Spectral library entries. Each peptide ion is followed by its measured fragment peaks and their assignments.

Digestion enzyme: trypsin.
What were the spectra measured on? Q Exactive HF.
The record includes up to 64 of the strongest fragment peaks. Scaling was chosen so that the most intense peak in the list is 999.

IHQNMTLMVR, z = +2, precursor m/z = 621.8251
101.071 28 Q immonium
104.016 116
110.071 270 H immonium
120.081 72
123.988 69
129.102 152
130.086 77
136.075 73
147.112 114
166.060 170
174.057 61
175.119 126 y1
178.133 30
185.092 25
185.164 143
192.014 97
192.068 999
203.102 35
208.107 30
209.615 57
209.639 26
210.025 34
213.159 44
223.154 61 a2
224.040 189
229.116 44
234.123 92
248.159 44
250.118 30
251.149 238 b2
262.056 60
266.124 38
272.170 71
279.082 270
291.082 95
295.041 67
297.093 79
307.142 33
309.056 31
309.093 76
310.177 46
313.185 62
337.148 49
379.205 46 b3
395.227 48
424.218 81
491.244 33
547.763 54
565.283 162 y9^2
587.169 44
603.275 172
604.315 34
611.836 31
619.364 46 y5
666.321 31
666.828 44
703.393 26
750.398 52 y6
824.403 25
824.911 33
864.441 164 y7
971.448 35
975.467 68 y8-17
992.497 355 y8
How sure: firm, 99%

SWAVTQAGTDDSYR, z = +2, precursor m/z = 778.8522
120.081 200
129.102 94
130.065 77
141.102 705
147.112 100
169.096 999
169.132 97
175.119 128 y1
192.068 91
197.128 82
224.040 237
228.097 95
240.133 153
246.123 145 a2
262.139 208
266.148 258
274.117 780 b2
292.128 369
309.192 125
337.186 388
345.154 317 b3
365.217 80
375.222 258
377.218 205
405.212 608
408.224 84
414.750 283
420.744 145
425.217 106 y3
488.306 112
490.300 103
498.793 168
505.280 97
518.296 114
533.303 73
540.239 93 y4
582.840 142
632.366 95
672.392 302
719.303 232
813.332 221 y7
818.376 239
828.492 307
832.383 73
840.480 462
884.374 202 y8
889.443 98
917.444 190
918.436 72
960.492 160
988.482 378
996.580 401
1008.565 322
1012.421 75 y9
1113.476 325 y10
1128.577 252
1156.566 208
1164.670 381
1176.660 141
1177.646 89
1212.551 114 y11
1283.574 89 y12
1296.659 82
1332.741 80
How sure: firm, 99%